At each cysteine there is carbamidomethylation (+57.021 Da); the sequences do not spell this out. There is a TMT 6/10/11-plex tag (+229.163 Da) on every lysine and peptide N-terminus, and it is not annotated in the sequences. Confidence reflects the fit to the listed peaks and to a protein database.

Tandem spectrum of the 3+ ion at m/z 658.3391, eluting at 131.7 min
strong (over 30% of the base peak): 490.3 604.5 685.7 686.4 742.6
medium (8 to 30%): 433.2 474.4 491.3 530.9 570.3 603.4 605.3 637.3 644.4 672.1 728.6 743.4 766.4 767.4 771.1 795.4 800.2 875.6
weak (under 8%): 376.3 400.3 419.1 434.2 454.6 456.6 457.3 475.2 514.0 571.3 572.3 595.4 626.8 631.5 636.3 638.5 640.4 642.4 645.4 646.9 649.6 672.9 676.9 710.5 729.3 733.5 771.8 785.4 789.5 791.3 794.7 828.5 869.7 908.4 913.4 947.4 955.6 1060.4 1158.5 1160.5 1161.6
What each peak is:
490.3: y3
742.6: b10²⁺
604.5: b8²⁺
685.7: b9²⁺
491.3: y3 iso1
603.4: y4
771.1: b11²⁺
766.4: y5
530.9: b7²⁺
433.2: y2
474.4: b6²⁺
376.3: y1
947.4: b6
457.3: y6²⁺
913.4: y6
434.2: y2 iso1
1060.4: b7
Top hit: CHTGFDLM[+15.9949]YIGGK
Match confidence: very high
Formula: C82[13C]8H139N19[15N]2O24S2
Calculated monoisotopic mass: 1971.9952 Da
Organism: Mus musculus
Residues whose order the peaks leave open: C1-D6

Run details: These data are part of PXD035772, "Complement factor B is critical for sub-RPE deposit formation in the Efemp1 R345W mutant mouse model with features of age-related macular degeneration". Species: Mus musculus. Cleavage enzyme: trypsin. Instrument: Orbitrap Fusion Lumos; fragmentation: CID. Low-resolution MS/MS; allow 0.5 m/z on fragment masses.